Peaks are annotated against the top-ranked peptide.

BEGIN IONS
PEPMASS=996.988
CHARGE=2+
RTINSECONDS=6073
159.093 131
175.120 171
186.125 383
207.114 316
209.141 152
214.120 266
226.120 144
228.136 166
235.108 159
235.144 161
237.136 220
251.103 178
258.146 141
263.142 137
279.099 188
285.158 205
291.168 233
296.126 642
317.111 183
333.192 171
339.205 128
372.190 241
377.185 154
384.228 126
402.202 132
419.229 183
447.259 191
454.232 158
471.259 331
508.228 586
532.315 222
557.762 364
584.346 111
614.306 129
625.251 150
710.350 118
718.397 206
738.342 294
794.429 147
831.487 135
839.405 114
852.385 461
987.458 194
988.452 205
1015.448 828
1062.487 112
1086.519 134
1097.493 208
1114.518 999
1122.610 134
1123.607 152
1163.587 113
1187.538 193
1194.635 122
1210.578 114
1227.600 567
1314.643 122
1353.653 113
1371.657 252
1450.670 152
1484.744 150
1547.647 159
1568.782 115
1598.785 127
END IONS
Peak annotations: 296.126 [y2 +YN] | 237.136 [b2 +HV] | 625.251 [b5 +C(+57.02)NN] | 738.342 [b6 +L] | 852.385 [b7 +N] | 1015.448 [b8 +Y] | 508.228 [b8²⁺] | 1114.518 [b9 +V] | 557.762 [b9²⁺] | 1227.600 [b10 +I] | 614.306 [b10²⁺] | 1314.643 [b11 +S] | 1371.657 [b12 +G] | 1484.744 [b13 +I] | 1598.785 [b14 +N] | 279.099 [y2-NH3] | 377.185 [y3-H2O] | 1097.493 [b9-NH3] | 1210.578 [b10-NH3] | 1353.653 [b12-H2O] | 209.141 [a2] | 710.350 [a6] | 987.458 [a8] | 1086.519 [a9] | 186.125 [internal NV-CO] | 214.120 [internal NV] | 228.136 [internal NL] | 235.144 [internal YV-CO] | 258.146 [internal ISG] | 263.142 [internal YV] | 285.158 [internal GIN] | 372.190 [internal SGIN] | 384.228 [internal GINV]
What it could be:
1. HVC(+57.02)NNLNYVISGINVYN - 0.99
Mods: carbamidomethylation on C3; Molecular formula: C87H133N25O27S; Bond coverage: 12 of 16; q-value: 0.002; From protein: Egg-specific protein (693022, Q17219); Observed mass: 1991.961 Da; Residues the ladder does not order: H1-V2, C3-N5, Y16-N17

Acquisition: Derived from Bombyx mori. Experimental condition: material: whole animal; time: egg, freshly laid (white); stage: egg. Digestion: trypsin. Tandem mass spectra were obtained on Orbitrap Exploris 480 by means of HCD fragmentation.